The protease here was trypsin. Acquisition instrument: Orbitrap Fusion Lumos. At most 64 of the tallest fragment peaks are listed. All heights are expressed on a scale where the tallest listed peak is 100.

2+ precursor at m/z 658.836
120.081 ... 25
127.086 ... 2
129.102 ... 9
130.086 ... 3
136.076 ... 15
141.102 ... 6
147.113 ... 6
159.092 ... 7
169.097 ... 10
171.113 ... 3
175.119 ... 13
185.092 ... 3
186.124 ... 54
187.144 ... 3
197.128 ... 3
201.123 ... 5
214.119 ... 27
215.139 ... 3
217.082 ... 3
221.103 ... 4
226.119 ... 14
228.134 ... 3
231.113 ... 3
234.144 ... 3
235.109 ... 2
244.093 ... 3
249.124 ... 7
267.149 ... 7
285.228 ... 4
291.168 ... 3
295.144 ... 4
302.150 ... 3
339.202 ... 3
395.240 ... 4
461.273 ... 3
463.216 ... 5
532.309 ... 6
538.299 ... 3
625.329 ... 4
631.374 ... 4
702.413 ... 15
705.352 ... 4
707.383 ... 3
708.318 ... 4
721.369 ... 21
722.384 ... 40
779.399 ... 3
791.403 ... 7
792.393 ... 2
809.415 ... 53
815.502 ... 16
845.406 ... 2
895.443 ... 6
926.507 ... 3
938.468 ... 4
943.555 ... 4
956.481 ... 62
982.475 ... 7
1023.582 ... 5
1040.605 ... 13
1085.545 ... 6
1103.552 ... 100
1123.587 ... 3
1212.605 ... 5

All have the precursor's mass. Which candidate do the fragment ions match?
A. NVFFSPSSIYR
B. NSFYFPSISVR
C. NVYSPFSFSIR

Candidate A: NVFFSPSSIYR.

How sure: 99%
Matched peaks: 1103.552 -> y(9), 956.481 -> y(8), 186.124 -> a(2), 809.415 -> y(7), 722.384 -> y(6), 214.119 -> b(2), 120.081 -> imm F, 136.076 -> imm Y, 175.119 -> y(1), 267.149 -> internal FF-CO, 791.403 -> y(7)-H2O, 1085.545 -> y(9)-H2O, 201.123 -> internal SI, 705.352 -> y(6)-NH3, 625.329 -> y(5), 295.144 -> internal FF, 938.468 -> y(8)-H2O, 185.092 -> internal SP, 538.299 -> y(4), 235.109 -> internal FS, 792.393 -> y(7)-NH3